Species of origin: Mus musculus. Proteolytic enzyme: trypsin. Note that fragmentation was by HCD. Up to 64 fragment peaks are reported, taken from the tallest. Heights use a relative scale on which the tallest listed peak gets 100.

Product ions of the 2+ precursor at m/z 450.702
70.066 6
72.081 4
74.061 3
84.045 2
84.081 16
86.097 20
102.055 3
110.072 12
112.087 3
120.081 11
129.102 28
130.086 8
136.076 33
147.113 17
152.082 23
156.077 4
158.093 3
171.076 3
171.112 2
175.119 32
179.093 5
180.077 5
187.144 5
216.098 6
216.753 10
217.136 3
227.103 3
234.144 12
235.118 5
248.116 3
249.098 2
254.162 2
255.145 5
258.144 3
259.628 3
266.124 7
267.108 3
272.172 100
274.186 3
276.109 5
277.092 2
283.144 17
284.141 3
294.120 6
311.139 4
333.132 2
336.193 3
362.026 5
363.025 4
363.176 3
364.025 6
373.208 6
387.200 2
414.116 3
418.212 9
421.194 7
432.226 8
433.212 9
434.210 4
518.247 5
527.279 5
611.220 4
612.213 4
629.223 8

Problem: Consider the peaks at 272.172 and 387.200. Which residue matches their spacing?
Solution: It works out to 115.028, which fits aspartate (D) (residue mass 115.027).

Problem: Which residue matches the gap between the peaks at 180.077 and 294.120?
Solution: The gap is 114.043, which matches asparagine (N), residue mass 114.043.

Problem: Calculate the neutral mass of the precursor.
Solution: M = (m/z − 1.00728) × 2 = 899.389 Da.

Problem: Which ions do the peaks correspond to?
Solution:
175.12  y1
272.17  y2
387.20  y3
180.08  b1
294.12  b2
158.09  y1-NH3
254.16  y2-H2O
255.15  y2-NH3
276.11  b2-H2O
277.09  b2-NH3
333.13  b3-H2O
611.22  b5-H2O
152.08  a1
266.12  a2
70.07  Imm-P
110.07  Imm-H
112.09  Imm-R-NH3
136.08  Imm-Y

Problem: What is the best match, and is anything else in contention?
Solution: [Acetyl]-HNGYDPR
Est. probability: 90%